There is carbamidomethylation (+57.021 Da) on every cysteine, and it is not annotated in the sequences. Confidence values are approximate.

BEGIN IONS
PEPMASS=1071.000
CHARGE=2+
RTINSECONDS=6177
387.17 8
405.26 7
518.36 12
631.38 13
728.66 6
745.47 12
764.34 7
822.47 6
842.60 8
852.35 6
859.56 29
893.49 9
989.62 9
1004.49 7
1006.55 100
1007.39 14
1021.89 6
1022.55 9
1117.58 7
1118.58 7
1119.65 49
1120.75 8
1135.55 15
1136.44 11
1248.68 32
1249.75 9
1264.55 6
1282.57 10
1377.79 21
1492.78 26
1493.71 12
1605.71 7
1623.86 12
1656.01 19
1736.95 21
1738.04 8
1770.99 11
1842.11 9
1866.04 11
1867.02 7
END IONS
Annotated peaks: 405.26 -> y3 +EEK, 518.36 -> y4 +L, 745.47 -> y6 +NL, 859.56 -> y7 +N, 1006.55 -> y8 +F, 1119.65 -> y9 +I, 1248.68 -> y10 +E, 1377.79 -> y11 +E, 1492.78 -> y12 +D, 1656.01 -> y13 +Y, 1770.99 -> y14 +D, 1842.11 -> y15 +A, 764.34 -> b7, 893.49 -> b8 +E, 1022.55 -> b9 +E, 1135.55 -> b10 +I, 1282.57 -> b11 +F, 1623.86 -> b14 +NNL, 1736.95 -> b15 +L, 1866.04 -> b16 +E, 387.17 -> y3-18, 728.66 -> y6-17, 842.60 -> y7-17, 989.62 -> y8-17, 1004.49 -> b9-18, 1117.58 -> b10-18, 1264.55 -> b11-18, 1605.71 -> b14-18, 631.38 -> y5 or b6-18, 1007.39 -> y8 13C, 1120.75 -> y9 13C, 1136.44 -> b10 13C, 1249.75 -> y10 13C, 1738.04 -> b15 13C, 1867.02 -> b16 13C
Sequences that fit:
1. EAVADYDEEIFNNLLEEK 99%
Modifications: none
Elemental formula: C94H141N21O36
Calculated mass: 2139.9848 Da
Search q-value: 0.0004
Protein: Elongation factor G (fusA, Q601W8)
Neutral mass: 2139.985 Da
Termini: one end was not made by the enzyme

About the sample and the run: The study's record names Mesomycoplasma hyopneumoniae 232 and Mycoplasma feriruminatoris. Sample details: strain: 232; material: cells; medium: Hayflick medium without glucose with 0.5% sodium pyruvate; time: 48 h growth. Proteolytic enzyme: trypsin. MS/MS on LTQ Orbitrap Velos, fragmentation by CID. Fragment masses are of low resolution, good to about 0.5 m/z.